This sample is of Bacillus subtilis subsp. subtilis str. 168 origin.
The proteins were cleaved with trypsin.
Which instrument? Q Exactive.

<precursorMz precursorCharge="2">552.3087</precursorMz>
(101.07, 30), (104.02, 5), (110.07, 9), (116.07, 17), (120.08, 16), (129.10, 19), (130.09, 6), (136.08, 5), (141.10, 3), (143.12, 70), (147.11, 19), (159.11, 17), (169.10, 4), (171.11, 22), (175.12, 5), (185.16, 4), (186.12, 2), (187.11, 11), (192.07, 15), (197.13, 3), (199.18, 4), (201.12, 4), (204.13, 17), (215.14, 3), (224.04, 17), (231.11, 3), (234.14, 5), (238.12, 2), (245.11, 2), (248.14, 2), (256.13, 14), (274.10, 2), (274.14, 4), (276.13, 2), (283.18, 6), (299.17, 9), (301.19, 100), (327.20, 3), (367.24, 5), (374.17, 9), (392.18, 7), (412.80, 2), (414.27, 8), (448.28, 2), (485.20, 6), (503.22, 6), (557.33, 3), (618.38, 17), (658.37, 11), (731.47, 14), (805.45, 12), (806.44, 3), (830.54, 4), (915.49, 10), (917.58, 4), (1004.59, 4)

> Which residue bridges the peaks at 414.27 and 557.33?
A difference of 143.06 is observed; it matches glutamate (E) with methylation, residue mass 143.06.

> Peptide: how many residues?
It contains 10 residues.

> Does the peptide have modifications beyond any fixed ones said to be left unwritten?
Affirmative: methylation on E6.

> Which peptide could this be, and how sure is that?
GLQFTE(+14.02)LPGK
Reliability: 90%

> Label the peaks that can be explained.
{"101.07": "imm(Q)", "120.08": "imm(F)", "129.10": "y1-H2O", "130.09": "y1-NH3", "143.12": "a2", "147.11": "y1", "171.11": "b2", "186.12": "y2-H2O", "187.11": "y2-NH3", "204.13": "y2", "245.11": "internal TE(+14.02)", "248.14": "internal QF-CO", "276.13": "internal QF", "283.18": "y3-H2O", "299.17": "b3", "301.19": "y3", "374.17": "internal FTE(+14.02)-H2O", "392.18": "internal FTE(+14.02)", "414.27": "y4", "557.33": "y5", "658.37": "y6", "805.45": "y7", "915.49": "y8-H2O"}